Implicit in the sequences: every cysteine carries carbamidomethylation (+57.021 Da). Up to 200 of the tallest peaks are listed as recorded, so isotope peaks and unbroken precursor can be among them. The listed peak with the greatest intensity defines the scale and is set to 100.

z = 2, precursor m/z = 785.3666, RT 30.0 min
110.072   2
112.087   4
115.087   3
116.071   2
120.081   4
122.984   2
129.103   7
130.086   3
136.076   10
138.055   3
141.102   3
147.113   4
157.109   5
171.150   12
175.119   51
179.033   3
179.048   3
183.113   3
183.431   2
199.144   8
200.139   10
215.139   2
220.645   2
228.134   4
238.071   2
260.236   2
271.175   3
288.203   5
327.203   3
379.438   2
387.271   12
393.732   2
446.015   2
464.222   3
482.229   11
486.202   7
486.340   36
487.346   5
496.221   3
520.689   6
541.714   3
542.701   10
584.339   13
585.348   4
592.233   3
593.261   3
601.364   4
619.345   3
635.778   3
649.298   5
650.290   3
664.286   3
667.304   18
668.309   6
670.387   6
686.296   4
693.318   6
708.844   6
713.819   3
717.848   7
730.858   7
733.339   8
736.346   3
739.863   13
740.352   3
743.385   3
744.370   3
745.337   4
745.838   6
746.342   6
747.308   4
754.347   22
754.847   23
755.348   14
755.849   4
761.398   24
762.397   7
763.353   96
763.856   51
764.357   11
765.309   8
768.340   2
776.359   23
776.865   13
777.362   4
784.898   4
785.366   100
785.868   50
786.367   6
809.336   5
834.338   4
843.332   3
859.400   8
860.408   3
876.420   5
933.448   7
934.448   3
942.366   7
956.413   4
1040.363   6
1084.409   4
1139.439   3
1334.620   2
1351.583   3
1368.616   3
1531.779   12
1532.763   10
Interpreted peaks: 175.119 y(1) +R, 288.203 y(2) +L, 387.271 y(3) +V, 486.340 y(4) +V, 601.364 y(5) +D, 761.398 y(6) +C, 876.420 y(7) +D, 933.448 y(8) +G, 635.778 y(11)^2+ +AVE[Cation:Ca], 686.296 y(12)^2+ +T, 199.144 b(2) +VV, 809.336 b(8), 157.109 y(1)-H2O, 271.175 y(2)-NH3, 584.339 y(5)-NH3, 743.385 y(6)-H2O, 744.370 y(6)-NH3, 859.400 y(7)-NH3, 541.714 y(9)-H2O^2+, 171.150 a(2), 776.359 precursor-H2O^2+, 785.366 precursor^2+, 112.087 imm. R-NH3, 487.346 y(4) isotope, 762.397 y(6) isotope, 776.865 precursor-H2O^2+ isotope, 777.362 precursor-H2O^2+ 2nd isotope, 785.868 precursor^2+ isotope, 786.367 precursor^2+ 2nd isotope, 860.408 y(7)-NH3 isotope, 934.448 y(8) isotope
Peptide candidates:
1. VVTAVEGDCDVVLR with a calcium ion in place of two protons (+37.947 Da); the site is not settled - 90%
Protein: Alpha-2-HS-glycoprotein 2 (ahsg2, A0A1S3R078)
Organism: Salmo salar
Measured neutral mass: 1568.719 Da

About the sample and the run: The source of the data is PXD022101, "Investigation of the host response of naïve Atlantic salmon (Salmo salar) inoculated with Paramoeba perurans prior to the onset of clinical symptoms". Organism: Salmo salar. Sample conditions: material: blood serum. Enzyme used for proteolysis: trypsin. Spectra from Q Exactive, fragmentation method HCD.